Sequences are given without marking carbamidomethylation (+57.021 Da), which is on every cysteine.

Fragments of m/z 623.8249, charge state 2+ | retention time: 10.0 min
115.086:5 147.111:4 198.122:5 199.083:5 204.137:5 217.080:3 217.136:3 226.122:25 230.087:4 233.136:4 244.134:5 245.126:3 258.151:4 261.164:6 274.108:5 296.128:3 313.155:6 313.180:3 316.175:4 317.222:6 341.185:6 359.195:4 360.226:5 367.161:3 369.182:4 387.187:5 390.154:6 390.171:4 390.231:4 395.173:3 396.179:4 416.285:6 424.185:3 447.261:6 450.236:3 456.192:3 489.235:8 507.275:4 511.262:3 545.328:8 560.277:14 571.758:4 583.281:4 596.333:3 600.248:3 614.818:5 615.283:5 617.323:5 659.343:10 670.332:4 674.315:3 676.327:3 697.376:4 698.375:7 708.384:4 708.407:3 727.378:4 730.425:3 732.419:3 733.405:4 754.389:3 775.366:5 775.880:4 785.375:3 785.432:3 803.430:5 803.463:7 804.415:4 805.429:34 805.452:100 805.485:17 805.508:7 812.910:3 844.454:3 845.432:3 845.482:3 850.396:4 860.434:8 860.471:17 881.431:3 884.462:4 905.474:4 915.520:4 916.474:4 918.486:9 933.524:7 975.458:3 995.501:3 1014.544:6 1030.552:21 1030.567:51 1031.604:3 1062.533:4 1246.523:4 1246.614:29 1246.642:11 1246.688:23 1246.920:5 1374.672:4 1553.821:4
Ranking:
  ESPQPYEVAVK, secure
Modifications: none
Monoisotopic mass: 1245.6241 Da
Precursor error: +8.9 ppm
Explained intensity: 25%
Backbone bonds with an ion: 7 of 10
Annotation: 147.111 y1 +K; 317.222 y3 +AV; 416.285 y4 +V; 545.328 y5 +E; 708.384 y6 +Y; 805.452 y7 +P; 1030.552 y9 +PQ; 217.080 b2 +ES; 916.474 y8-NH3; 507.275 y9-NH3++; 296.128 b3-H2O; 424.185 b4-H2O; 614.818 prec-H2O++; 489.235 int(PYEV)

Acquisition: The sample material stems from Strongyloides stercoralis. Recorded for this sample: material: infective third-stage larvae (iL3); time: 3 days agar plate culture; extract: RapiGest SF in TEAB lysate, tryptic digest. The protein sample was treated with trypsin for digestion. These spectra were measured on TripleTOF 5600.